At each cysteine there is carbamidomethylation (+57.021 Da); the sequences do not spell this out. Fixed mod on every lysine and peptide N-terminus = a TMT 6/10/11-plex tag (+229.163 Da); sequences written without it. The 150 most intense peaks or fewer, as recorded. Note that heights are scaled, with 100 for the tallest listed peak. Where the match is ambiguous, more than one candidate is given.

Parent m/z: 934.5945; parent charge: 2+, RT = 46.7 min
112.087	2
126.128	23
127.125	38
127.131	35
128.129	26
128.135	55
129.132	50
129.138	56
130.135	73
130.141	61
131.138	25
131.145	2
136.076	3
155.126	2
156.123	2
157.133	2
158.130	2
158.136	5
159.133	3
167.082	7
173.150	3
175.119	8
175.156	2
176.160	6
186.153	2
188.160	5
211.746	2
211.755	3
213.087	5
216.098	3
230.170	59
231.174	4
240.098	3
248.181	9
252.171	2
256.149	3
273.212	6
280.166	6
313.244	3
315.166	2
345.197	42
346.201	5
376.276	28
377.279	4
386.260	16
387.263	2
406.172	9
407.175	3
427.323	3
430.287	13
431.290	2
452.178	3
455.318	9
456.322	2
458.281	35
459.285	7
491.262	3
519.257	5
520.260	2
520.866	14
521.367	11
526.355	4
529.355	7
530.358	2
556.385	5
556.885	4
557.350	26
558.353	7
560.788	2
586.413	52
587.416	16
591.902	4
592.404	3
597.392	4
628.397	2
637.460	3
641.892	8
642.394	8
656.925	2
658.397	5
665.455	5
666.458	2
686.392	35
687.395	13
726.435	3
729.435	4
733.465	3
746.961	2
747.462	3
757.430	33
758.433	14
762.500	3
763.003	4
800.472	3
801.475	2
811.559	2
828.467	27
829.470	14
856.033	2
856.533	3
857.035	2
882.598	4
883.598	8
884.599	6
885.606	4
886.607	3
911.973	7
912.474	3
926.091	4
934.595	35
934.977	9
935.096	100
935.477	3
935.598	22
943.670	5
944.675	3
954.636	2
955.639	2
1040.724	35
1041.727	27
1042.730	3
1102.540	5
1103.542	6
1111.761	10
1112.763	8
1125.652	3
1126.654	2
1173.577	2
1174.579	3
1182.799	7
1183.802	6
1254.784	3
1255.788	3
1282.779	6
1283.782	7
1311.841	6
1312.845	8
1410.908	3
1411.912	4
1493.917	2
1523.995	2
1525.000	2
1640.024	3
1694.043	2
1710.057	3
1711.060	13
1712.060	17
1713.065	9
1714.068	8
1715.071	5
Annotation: 130.135 -> reporter ion, 130.141 -> reporter ion, 230.170 -> cleaved tag, 129.138 -> reporter ion, 128.135 -> reporter ion, 586.413 -> y3, 129.132 -> reporter ion, 345.197 -> b1, 127.125 -> reporter ion, 686.392 -> b4, 127.131 -> reporter ion, 458.281 -> b2, 1040.724 -> y5, 934.595 -> precursor²⁺, 757.430 -> b5, 376.276 -> y1, 828.467 -> b6, 1041.727 -> y5 isotope, 557.350 -> b3, 128.129 -> reporter ion, 131.138 -> reporter ion, 126.128 -> reporter ion, 587.416 -> y3 isotope, 829.470 -> b6 isotope, 758.433 -> b5 isotope, 520.866 -> y5²⁺, 430.287 -> a2, 687.395 -> b4 isotope, 521.367 -> y5²⁺ isotope, 1111.761 -> y6, 455.318 -> PK internal, 1312.845 -> y8 isotope, 642.394 -> b8²⁺ isotope, 641.892 -> b8²⁺, 1112.763 -> y6 isotope, 1182.799 -> y7, 529.355 -> a3, 1283.782 -> b8 isotope, 558.353 -> b3 isotope, 459.285 -> b2 isotope, 1282.779 -> b8, 1183.802 -> y7 isotope, 1311.841 -> y8, 346.201 -> b1 isotope, 658.397 -> a4, 665.455 -> PKPI internal, 943.670 -> y4, 556.385 -> y6²⁺, 231.174 -> cleaved tag isotope, 377.279 -> y1 isotope, 591.902 -> y7²⁺, 926.091 -> precursor-NH3²⁺, 556.885 -> y6²⁺ isotope, 1411.912 -> y9 isotope, 763.003 -> y10²⁺ isotope, 729.435 -> a5, 526.355 -> APK internal, 597.392 -> AAPK internal, 1042.730 -> y5 2nd isotope, 1410.908 -> y9, 1254.784 -> a8, 427.323 -> PK-CO internal, 762.500 -> y10²⁺, 747.462 -> b10²⁺ isotope, 1255.788 -> a8 isotope, 592.404 -> y7²⁺ isotope, 800.472 -> a6, 944.675 -> y4 isotope, 431.290 -> a2 isotope, 131.145 -> reporter ion, 666.458 -> PKPI internal isotope, 1525.000 -> y10 isotope, 801.475 -> a6 isotope, 456.322 -> PK internal isotope, 530.358 -> a3 isotope, 1523.995 -> y10, 746.961 -> b10²⁺
Call: DLVEAAPKPIK
Posterior probability: 99%
Mods: only the fixed ones
Calculated monoisotopic mass: 1867.1751 Da
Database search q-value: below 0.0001
Protein: Large ribosomal subunit protein bL12 (rplL, Q31QK6)
Location: 93-103
Neutral mass: 1867.174 Da

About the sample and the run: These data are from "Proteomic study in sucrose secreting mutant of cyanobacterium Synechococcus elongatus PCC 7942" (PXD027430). This one is from Synechococcus elongatus PCC 7942 = FACHB-805. Conditions of this sample: strain: PCC 7942. Enzyme used for proteolysis: trypsin. Instrument for these spectra: Q Exactive HF.